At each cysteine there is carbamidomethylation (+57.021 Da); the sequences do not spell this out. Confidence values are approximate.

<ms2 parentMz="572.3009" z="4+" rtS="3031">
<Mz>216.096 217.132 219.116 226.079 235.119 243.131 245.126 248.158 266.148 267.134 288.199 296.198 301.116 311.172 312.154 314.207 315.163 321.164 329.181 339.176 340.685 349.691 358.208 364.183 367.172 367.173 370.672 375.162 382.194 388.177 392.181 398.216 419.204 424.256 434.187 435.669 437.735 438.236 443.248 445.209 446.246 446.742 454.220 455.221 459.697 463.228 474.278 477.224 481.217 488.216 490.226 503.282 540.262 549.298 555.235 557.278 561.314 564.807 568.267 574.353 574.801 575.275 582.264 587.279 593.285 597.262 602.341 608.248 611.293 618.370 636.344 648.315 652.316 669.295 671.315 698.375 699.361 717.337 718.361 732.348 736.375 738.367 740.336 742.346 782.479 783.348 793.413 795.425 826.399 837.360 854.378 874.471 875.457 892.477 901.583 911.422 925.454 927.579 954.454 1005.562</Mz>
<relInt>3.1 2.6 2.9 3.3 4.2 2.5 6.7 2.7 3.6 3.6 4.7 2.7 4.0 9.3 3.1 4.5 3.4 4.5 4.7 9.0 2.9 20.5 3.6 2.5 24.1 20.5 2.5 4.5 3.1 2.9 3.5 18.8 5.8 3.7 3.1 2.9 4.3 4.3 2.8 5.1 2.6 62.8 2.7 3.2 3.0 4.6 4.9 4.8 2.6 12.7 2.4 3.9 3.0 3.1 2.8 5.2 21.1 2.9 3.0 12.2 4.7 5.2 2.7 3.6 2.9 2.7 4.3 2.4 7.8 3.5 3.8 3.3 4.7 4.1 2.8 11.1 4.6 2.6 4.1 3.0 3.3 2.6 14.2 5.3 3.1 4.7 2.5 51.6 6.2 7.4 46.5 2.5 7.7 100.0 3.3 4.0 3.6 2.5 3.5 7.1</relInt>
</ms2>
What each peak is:
mz,ion
288.199,y2 +LR
474.278,y3 +W
561.314,y4 +S
698.375,y5 +H
349.691,y5²⁺
795.425,y6 +P
398.216,y6²⁺
892.477,y7 +P
446.742,y7²⁺
1005.562,y8 +L
503.282,y8²⁺
367.172,b4
611.293,b6 +PF
740.336,b7 +E
370.672,b7²⁺
854.378,b8 +N
477.224,b9²⁺ +V
340.685,y5-H2O²⁺
874.471,y7-H2O
875.457,y7-NH3
437.735,y7-H2O²⁺
593.285,b6-H2O
339.176,a4
216.096,int QS
217.132,int PF-CO
235.119,int HP
245.126,int PF
296.198,int SLL-H2O
311.172,int QSL-H2O
314.207,int SLL
315.163,int VQS
329.181,int QSL
419.204,int PPHS
488.216,int PFEN
490.226,int FENV
587.279,int PFENV
718.361,int PPHSWL
438.236,y7-H2O²⁺ iso1
Ranked matches:
  ASAHPFENVQSLLPPHSWLR (very high)
Molecular formula: C105H156N30O28
Mass error: +1.7 ppm
Share of listed intensity explained: 68%
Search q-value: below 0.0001
Order not fixed by the main ion series: A1-H4, P5-F6, Q10-L12, L19-R20

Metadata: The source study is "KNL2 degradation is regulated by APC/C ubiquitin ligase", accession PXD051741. The sample material stems from Arabidopsis thaliana. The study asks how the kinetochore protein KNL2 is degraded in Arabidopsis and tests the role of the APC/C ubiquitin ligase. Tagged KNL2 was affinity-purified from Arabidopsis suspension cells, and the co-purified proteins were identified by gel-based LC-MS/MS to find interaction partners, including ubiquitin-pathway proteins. Recorded for this sample: extract: IgG bead affinity purification, in-gel tryptic digest. Protease: trypsin. MS/MS acquired on maXis.